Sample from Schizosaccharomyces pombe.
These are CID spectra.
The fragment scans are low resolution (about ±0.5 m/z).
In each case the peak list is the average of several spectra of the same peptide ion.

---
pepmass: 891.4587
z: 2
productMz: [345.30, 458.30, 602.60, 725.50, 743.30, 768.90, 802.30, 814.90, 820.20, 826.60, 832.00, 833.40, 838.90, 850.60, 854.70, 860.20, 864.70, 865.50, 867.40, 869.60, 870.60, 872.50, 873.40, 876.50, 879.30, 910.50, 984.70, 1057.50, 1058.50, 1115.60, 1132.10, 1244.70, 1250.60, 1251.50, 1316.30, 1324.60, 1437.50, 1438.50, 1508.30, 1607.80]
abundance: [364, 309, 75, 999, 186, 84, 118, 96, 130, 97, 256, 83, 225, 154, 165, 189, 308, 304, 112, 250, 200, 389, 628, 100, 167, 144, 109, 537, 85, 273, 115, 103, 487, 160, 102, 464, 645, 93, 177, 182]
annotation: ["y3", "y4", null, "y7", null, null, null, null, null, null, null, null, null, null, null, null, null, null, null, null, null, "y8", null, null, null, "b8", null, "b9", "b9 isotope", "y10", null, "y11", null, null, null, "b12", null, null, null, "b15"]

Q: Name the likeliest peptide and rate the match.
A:
1. E[Glu->pyro-Glu]LEIAENEM[Oxidation]PGLIAVR [0.99]

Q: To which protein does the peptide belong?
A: Adenosylhomocysteinase (pi047, O13639), residues 20 to 35.

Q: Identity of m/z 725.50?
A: m/z 725.50 represents y7, namely the last 7 residues (PGLIAVR), charge 1+.

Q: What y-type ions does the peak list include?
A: y3, y4, y7, y8, y10 and y11.